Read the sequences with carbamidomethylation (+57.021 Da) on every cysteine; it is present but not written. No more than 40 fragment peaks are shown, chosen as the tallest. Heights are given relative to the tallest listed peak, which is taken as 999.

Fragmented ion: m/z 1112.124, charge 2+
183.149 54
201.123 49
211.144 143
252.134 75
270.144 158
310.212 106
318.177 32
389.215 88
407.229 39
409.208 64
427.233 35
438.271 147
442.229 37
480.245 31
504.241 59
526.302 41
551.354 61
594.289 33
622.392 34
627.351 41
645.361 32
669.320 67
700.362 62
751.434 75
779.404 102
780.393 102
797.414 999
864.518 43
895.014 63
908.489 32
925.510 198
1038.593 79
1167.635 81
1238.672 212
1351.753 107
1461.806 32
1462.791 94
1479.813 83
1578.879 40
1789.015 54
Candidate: VTSFPLVQIAEIKPPVDANGK 0.99
PTMs: none
Chemical formula: C102H167N25O30
Theoretical neutral mass: 2222.2311 Da
Intensity explained: 90%
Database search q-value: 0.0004
Organism: Flavobacterium johnsoniae
Neutral mass: 2222.233 Da
Peak labels:
183.149 54 internal-PL-CO
201.123 49 b2
211.144 143 internal-PL
252.134 75 ?
270.144 158 b3-H2O
310.212 106 internal-PLV
318.177 32 y3
389.215 88 y4
407.229 39 ?
409.208 64 internal-PPVD
427.233 35 ?
438.271 147 internal-PLVQ
442.229 37 internal-QIAE
480.245 31 internal-PPVDA
504.241 59 y5
526.302 41 ?
551.354 61 internal-PLVQI
594.289 33 internal-PPVDAN
622.392 34 internal-PLVQIA
627.351 41 b6-H2O
645.361 32 b6
669.320 67 ?
700.362 62 y7
751.434 75 ?
779.404 102 y8-H2O
780.393 102 y8-NH3
797.414 999 y8
864.518 43 ?
895.014 63 y17^2
908.489 32 y9-NH3
925.510 198 y9
1038.593 79 y10
1167.635 81 y11
1238.672 212 y12
1351.753 107 y13
1461.806 32 y14-H2O
1462.791 94 y14-NH3
1479.813 83 y14
1578.879 40 y15
1789.015 54 y17

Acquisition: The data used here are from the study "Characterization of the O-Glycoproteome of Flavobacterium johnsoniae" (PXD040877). Derived from Flavobacterium johnsoniae UW101. Experimental condition: strain: UW101; extract: SDS-PAGE gel bands, trypsin digest. Proteolysis was carried out with trypsin. Note that the instrument was Orbitrap Fusion Lumos.